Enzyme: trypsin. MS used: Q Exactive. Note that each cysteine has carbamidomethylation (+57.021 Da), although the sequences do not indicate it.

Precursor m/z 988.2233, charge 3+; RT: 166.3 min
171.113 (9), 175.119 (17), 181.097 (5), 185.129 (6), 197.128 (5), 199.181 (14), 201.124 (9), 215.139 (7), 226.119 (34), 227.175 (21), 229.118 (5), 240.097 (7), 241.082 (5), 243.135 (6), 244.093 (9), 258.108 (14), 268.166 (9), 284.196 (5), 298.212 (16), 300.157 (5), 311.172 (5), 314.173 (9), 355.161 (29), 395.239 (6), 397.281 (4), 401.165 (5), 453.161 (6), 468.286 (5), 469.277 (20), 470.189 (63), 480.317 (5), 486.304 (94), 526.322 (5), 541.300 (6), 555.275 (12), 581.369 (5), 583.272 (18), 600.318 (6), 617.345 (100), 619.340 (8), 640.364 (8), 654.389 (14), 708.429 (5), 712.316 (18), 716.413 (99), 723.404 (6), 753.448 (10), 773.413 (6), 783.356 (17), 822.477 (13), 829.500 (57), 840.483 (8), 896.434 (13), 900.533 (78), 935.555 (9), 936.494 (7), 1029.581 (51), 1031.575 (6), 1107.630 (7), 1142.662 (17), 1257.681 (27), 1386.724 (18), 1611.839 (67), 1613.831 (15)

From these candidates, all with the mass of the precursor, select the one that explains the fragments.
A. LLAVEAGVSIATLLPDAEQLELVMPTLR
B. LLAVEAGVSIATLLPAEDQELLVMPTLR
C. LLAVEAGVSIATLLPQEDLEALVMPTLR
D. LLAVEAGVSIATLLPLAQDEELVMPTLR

Answer: C

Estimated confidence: 0.99
Identified fragments: AV internal 171.113; y1 175.119; LA internal 185.129; TL-H2O internal 197.128; a2 199.181; SI internal 201.124; TL internal 215.139; PQ internal 226.119; b2 227.175; VE internal 229.118; QE-H2O internal 240.097; LE internal 243.135; QE internal 258.108; LAV internal 284.196; b3 298.212; AVE internal 300.157; LEA internal 314.173; PQE internal 355.161; b4 397.281; y4-NH3 469.277; PQED internal 470.189; y4 486.304; b5 526.322; PQEDL internal 583.272; y5-NH3 600.318; y5 617.345; b7 654.389; PQEDLE internal 712.316; y6 716.413; b8 753.448; b9-H2O 822.477; y7 829.500; b9 840.483; y8 900.533; b10-H2O 935.555; y9 1029.581; b12-H2O 1107.630; y10 1142.662; y11 1257.681; y12 1386.724; y14 1611.839